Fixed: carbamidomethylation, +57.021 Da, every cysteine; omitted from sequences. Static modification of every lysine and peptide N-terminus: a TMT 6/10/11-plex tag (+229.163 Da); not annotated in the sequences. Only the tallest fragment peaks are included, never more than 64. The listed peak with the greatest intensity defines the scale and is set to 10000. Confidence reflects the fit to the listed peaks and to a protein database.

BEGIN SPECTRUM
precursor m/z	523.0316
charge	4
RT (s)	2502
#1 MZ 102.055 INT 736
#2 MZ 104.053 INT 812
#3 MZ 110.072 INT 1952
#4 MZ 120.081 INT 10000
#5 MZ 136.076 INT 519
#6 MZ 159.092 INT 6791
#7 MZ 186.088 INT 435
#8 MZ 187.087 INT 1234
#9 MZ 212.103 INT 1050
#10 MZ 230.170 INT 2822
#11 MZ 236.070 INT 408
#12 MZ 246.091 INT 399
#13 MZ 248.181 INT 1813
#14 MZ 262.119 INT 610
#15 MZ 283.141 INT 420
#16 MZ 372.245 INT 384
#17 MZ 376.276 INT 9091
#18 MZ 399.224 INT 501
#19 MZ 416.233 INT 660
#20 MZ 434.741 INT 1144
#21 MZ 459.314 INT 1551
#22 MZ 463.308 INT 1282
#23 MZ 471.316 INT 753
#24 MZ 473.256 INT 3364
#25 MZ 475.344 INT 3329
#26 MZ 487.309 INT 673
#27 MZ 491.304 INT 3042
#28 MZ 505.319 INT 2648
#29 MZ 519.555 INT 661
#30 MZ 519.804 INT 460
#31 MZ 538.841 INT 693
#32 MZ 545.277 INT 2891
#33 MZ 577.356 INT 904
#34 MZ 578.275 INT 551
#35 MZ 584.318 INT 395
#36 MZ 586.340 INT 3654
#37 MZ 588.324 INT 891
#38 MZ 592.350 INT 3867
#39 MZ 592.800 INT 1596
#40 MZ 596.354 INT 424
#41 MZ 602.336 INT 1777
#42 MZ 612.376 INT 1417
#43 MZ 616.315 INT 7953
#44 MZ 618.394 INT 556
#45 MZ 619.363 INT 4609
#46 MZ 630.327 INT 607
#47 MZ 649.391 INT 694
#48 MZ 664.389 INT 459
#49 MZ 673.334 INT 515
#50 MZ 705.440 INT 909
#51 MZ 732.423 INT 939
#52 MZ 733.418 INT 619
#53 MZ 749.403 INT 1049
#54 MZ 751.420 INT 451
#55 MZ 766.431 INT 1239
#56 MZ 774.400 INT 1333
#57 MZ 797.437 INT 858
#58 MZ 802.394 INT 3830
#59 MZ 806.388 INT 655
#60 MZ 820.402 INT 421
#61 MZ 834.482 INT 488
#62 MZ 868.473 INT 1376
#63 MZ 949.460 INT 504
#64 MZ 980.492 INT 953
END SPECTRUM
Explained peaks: 376.276 = y1, 491.304 = y2, 592.350 = y3, 705.440 = y4, 834.482 = y5, 473.256 = b2, 586.340 = b3, 797.437 = b5, 868.473 = b6, 283.141 = PNA internal, 102.055 = imm(E), 104.053 = imm(M), 230.170 = intact tag
Suggested sequence: QDLPNAMNAAEITDK 0.99
Modified residues: only the fixed ones
Formula: C83[13C]8H151N21[15N]2O30S
Theoretical neutral mass: 2088.0927 Da
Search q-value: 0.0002
Precursor neutral mass: 2088.097 Da
Residues whose order the peaks leave open: Q1-D2, P4-N5, M7-A10

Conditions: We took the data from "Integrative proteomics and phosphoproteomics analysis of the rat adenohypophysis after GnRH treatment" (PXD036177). Sample from Rattus norvegicus. Experimental condition: material: adenohypophysis; multiplexed conditions: negative control and GnRH (gonadorelin) treated. Peptides were generated by digestion with trypsin. These are HCD spectra acquired on Q Exactive HF.